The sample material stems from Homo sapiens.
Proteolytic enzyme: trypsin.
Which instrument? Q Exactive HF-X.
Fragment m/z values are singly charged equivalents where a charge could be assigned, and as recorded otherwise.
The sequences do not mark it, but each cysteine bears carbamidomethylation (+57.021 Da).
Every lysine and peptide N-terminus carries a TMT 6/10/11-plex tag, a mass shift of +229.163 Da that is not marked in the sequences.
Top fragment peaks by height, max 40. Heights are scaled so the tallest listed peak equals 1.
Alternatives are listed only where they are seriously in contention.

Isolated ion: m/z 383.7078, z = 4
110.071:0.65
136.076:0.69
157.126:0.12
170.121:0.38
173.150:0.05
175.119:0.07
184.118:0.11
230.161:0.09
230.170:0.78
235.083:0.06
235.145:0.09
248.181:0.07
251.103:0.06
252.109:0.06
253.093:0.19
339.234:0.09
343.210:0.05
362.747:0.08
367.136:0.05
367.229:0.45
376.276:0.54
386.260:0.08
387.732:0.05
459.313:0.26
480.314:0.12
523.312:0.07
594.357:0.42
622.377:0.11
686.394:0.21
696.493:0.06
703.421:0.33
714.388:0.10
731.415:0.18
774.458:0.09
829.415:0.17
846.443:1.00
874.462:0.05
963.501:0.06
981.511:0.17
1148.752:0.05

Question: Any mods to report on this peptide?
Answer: Yes, it has oxidation on M7.

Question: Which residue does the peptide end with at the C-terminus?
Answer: K = lysine.

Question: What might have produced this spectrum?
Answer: {"HLNHDYM[Oxidation]K": "99%"}

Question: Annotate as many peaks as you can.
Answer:
846.443,b5
230.170,intact tag
136.076,Imm-Y
110.071,Imm-H
376.276,y1
367.229,b1
594.357,b3
703.421,a4
459.313,y2-CH4SO
253.093,internal HD
731.415,b4
829.415,b5-NH3
480.314,b2
184.118,b1^2
622.377,y3-CH4SO
714.388,b4-NH3
339.234,a1
523.312,y2
252.109,internal NH
874.462,y5-CH4SO
367.136,internal NHD

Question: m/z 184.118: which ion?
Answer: m/z 184.118 is labelled b1^2, which refers to the first residue (H), charge 2+.

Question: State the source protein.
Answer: Protein Niban 1 (NIBAN1, Q9BZQ8), residues 197 to 204.